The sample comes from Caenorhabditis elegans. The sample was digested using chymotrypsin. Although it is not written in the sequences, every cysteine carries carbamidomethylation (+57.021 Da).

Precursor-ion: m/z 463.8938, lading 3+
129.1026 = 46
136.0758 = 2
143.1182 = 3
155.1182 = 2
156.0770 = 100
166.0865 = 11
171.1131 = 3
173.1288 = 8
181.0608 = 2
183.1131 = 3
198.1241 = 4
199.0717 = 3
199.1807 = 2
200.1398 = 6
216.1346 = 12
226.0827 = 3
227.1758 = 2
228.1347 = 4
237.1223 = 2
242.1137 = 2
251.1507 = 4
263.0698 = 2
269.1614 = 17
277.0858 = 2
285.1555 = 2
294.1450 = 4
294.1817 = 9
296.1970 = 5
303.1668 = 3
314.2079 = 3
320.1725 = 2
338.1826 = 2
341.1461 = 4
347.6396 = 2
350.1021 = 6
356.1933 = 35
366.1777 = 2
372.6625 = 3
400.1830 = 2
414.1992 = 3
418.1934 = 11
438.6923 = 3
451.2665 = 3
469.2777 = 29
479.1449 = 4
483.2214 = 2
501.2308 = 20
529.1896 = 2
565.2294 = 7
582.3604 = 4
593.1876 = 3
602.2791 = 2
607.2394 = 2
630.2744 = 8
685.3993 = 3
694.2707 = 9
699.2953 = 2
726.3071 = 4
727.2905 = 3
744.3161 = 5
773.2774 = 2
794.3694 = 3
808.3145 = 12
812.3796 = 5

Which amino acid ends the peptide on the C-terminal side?
H, that is, histidine.

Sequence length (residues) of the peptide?
The peptide has 12 residues.

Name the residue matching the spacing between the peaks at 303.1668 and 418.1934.
The observed gap, 115.0266, agrees with the residue mass of aspartate (D), 115.0269.

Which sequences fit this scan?
SKSDM(+15.99)ENIISIH, probability 99%

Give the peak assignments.
y1 +H at 156.0770 | y2 +I at 269.1614 | y3 +S at 356.1933 | y4 +I at 469.2777 | y5 +I at 582.3604 | b2 +SK at 216.1346 | b3 +S at 303.1668 | b4 +D at 418.1934 | b5 +M(+15.99) at 565.2294 | b6 +E at 694.2707 | b6²⁺ at 347.6396 | b7 +N at 808.3145 | y2-H2O at 251.1507 | y3-H2O at 338.1826 | y4-H2O at 451.2665 | b2-H2O at 198.1241 | b3-H2O at 285.1555 | b4-H2O at 400.1830 | b5-CH4SO at 501.2308 | b6-CH4SO at 630.2744 | b7-CH4SO at 744.3161 | internal II-CO at 199.1807 | internal NI-CO at 200.1398 | internal II at 227.1758 | internal NI at 228.1347 | internal DM(+15.99) at 263.0698 | internal M(+15.99)E at 277.0858 | internal IIS-H2O at 296.1970 | internal IIS at 314.2079 | internal SDM(+15.99) at 350.1021 | internal SDM(+15.99)E at 479.1449

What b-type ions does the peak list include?
b2, b3, b4, b5, b6 and b7.

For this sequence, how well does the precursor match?
Since the calculated m/z is 463.8941, the error works out to -0.7 ppm.